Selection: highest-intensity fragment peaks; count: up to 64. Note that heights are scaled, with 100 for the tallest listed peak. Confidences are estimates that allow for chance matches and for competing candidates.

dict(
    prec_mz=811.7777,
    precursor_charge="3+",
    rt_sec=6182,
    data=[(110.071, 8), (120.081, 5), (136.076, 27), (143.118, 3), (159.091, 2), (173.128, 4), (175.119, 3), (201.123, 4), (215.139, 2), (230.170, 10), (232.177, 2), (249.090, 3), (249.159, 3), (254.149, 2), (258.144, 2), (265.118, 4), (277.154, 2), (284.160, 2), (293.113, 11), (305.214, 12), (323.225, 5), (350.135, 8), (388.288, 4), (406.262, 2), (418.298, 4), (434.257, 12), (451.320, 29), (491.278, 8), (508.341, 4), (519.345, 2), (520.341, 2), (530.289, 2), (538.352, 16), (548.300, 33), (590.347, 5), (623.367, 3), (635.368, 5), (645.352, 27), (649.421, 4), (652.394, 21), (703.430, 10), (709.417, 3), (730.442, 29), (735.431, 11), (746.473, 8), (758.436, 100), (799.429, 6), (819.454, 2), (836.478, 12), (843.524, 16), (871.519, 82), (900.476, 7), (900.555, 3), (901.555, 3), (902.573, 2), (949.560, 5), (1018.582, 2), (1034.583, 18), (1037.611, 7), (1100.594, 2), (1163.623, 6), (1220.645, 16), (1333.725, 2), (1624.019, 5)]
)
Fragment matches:
y1: 451.320
y2: 538.352
y3: 652.394
y4: 799.429
y5: 900.476
y7: 1100.594
b1: 434.257
b2: 491.278
b3: 548.300
b4: 645.352
b5: 758.436
b6: 871.519
b7: 1034.583
b8: 1163.623
b9: 1220.645
b10: 1333.725
y2-H2O: 520.341
y3-NH3: 635.368
y4-CH4SO: 735.431
y5-CH4SO: 836.478
y6-CH4SO: 949.560
b3-H2O: 530.289
a1: 406.262
a5: 730.442
internal IS-CO: 173.128
internal IS: 201.123
internal LT: 215.139
internal TM[+15.9949]: 249.090
internal LY-CO: 249.159
internal GIS: 258.144
internal YE-CO: 265.118
internal LY: 277.154
internal YE: 293.113
internal YEG: 350.135
Imm-Y: 136.076
tag ion: 305.214
Assignment: [+304.2071]-EGGPLLYEGISLTM[+15.9949]NSK[+304.2071]
Match confidence: 0.99
Mods: a TMTpro tag on the N-terminus, oxidation on M14 and a TMTpro tag on K17 | Elemental formula: C95[13C]14H179N21[15N]4O34S | Calculated monoisotopic mass: 2432.3118 Da | Share of listed intensity explained: 81% | Backbone bonds with an ion: 15 of 16 | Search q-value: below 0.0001 | Protein match: Prolyl 3-hydroxylase 1 (P3h1, Q3V1T4) | Neutral mass: 2432.311 Da
Probably mixed in: [+304.2071]-ADVIPVHYYLIPPPTK[+304.2071] (3+), giving b3 590.347, y3 649.421, b4 703.430, y4 746.473, y5 843.524

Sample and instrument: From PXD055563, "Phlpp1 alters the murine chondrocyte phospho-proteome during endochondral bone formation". Sample organism: Mus musculus. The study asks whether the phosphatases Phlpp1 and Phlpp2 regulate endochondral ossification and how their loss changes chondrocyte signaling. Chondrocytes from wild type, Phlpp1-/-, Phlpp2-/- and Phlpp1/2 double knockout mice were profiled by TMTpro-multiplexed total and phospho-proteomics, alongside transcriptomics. Conditions of this sample: material: chondrocytes; extract: total protein (unenriched); fraction: 06. Digest: trypsin. For these measurements the instrument was Orbitrap Fusion Lumos.